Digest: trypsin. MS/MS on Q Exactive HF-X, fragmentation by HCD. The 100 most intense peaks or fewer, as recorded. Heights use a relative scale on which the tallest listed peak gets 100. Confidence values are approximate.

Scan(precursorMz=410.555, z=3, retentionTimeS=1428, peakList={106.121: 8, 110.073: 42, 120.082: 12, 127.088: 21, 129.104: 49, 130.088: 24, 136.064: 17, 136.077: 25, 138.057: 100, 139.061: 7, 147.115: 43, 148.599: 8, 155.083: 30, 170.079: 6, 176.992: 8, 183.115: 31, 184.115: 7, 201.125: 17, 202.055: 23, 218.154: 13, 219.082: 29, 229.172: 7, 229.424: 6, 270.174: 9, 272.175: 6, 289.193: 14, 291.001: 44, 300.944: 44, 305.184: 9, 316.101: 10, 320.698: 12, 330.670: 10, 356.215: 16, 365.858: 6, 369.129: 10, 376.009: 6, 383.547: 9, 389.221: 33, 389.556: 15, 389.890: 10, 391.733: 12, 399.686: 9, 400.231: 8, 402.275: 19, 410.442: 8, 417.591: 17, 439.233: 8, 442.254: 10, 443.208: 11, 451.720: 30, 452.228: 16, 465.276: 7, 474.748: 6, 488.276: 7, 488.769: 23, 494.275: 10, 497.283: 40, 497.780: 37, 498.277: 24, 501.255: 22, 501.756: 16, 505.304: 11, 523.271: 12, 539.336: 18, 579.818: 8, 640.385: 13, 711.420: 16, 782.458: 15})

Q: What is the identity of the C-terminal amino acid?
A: K, lysine.

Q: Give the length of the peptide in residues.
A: A total of 12 residues.

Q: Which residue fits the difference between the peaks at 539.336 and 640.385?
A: Observed difference: 101.049. Matching residue: threonine (T). Residue mass: 101.048.

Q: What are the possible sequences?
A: AM(ox)QTAATHLAAK - almost certain

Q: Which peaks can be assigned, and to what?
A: 110.073 is immonium H, 129.104 is y1-H2O, 130.088 is y1-NH3, 147.115 is y1, 155.083 is b2-CH4SO, 201.125 is y2-NH3, 218.154 is y2, 219.082 is b2, 270.174 is y5++, 289.193 is y3, 320.698 is y6++, 356.215 is y7++, 389.221 is p-CH4SO+++, 389.556 is p-CH4SO+++ M+1, 389.890 is p-CH4SO+++ M+2, 391.733 is y8++, 402.275 is y4, 442.254 is y9++, 497.283 is y10-H2O++, 497.780 is y10-H2O++ M+1, 498.277 is y10-H2O++ M+2, 539.336 is y5, 579.818 is y11++, 640.385 is y6, 711.420 is y7, 782.458 is y8

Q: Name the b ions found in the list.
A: b2.

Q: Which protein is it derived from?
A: 2-oxoisovalerate dehydrogenase subunit alpha (KII88_07220, A0AB35G166, Leuconostoc gelidum), residues 222 to 233.

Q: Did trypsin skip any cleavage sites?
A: No site was missed.

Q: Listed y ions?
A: y1, y2, y3, y4, y5, y6, y7, y8, y9 and y11.